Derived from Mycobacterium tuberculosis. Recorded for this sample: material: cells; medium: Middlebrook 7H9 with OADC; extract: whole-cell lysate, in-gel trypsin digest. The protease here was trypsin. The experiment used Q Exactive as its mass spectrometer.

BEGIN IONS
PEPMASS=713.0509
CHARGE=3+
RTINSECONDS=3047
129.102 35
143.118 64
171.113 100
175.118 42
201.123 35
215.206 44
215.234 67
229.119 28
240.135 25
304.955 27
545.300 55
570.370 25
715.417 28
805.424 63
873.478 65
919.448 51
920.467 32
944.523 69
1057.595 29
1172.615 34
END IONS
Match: VAVEKPFGHDLASALELNAR - probable, 90%
Elemental formula: C95H153N27O29; Observed mass: 2136.131 Da; Order not shown by the fragments: V1-A2, V3-H9, S13-A14, L15-A19
Peak annotations: 171.113 b2, 944.523 y9, 873.478 y8, 143.118 a2, 175.118 y1, 201.123 VE-CO internal, 1172.615 y11, 1057.595 y10, 715.417 y6, 229.119 VE internal